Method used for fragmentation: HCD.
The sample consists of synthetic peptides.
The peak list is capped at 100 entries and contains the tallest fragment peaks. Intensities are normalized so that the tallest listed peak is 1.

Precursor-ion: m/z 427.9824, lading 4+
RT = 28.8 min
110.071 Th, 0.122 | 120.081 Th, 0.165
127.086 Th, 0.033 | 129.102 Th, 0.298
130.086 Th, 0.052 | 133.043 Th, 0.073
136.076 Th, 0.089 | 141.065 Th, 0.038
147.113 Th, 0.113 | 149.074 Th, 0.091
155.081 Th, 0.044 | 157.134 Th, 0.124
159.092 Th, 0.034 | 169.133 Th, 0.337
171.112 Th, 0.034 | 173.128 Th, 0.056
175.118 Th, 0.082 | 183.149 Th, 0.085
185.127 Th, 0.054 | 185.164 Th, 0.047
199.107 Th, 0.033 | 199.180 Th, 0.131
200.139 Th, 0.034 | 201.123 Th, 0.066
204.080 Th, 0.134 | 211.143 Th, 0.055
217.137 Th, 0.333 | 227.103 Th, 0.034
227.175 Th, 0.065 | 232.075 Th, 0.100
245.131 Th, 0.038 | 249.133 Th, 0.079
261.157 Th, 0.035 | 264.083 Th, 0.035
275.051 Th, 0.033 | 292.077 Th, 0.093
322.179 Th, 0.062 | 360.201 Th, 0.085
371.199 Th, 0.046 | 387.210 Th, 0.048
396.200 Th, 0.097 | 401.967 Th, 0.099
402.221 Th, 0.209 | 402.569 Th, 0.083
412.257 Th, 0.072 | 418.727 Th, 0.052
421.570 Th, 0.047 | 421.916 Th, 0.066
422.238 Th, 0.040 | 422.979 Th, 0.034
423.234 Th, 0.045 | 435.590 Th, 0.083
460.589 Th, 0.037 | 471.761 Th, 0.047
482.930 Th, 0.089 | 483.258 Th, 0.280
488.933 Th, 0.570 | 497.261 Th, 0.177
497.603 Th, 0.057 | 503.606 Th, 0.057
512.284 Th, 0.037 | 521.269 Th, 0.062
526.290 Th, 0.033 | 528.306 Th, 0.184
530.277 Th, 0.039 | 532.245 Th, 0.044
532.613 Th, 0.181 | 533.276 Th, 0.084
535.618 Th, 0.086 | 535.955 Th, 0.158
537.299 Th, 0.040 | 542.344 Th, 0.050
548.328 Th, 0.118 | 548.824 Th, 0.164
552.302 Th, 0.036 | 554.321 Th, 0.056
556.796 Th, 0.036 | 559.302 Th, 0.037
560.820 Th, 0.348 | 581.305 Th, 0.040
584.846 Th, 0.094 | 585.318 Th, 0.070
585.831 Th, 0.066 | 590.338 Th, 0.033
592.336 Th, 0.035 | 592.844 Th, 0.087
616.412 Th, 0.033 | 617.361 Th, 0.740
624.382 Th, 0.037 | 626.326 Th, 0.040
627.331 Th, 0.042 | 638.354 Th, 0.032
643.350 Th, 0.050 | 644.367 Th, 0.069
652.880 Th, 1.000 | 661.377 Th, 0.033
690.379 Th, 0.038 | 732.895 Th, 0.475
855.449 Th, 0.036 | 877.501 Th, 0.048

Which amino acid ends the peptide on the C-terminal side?
Residue: arginine (R).

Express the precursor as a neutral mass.
Applying (m/z − 1.00728) × 4 yields 1707.900 Da.

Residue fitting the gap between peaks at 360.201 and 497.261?
The residue matching the gap of 137.060 is histidine (H), residue mass 137.059.

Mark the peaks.
175.12,y1
360.20,y3
497.26,y4
249.13,y4^2
877.50,y8
560.82,y10^2
617.36,y11^2
652.88,y12^2
435.59,y12^3
732.90,y13^2
488.93,y13^3
532.61,y14^3
245.13,b2
552.30,y10-NH3^2
644.37,y12-NH3^2
217.14,a2
127.09,int PG-CO
155.08,int PG
157.13,int AL-CO
171.11,int GL
173.13,int LS-CO
185.13,int AL
199.18,int LL-CO
201.12,int LS
204.08,int C[+57.0215]A-CO
227.18,int LL
232.08,int C[+57.0215]A
264.08,int MC[+57.0215]-CO
292.08,int MC[+57.0215]
110.07,immonium H
133.04,immonium C(cam)

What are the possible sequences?
IMC[+57.0215]ALSRPGLLHQGR
Assignment confidence: firm, 99%

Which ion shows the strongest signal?
m/z 652.880 represents y12^2, namely the last 12 residues (ALSRPGLLHQGR), charge 2+.

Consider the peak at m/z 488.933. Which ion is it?
The ion y13^3 gives the peak at m/z 488.933; it corresponds to the last 13 residues (CALSRPGLLHQGR), charge 3+.

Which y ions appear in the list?
y1, y3, y4, y8, y10, y11, y12, y13 and y14.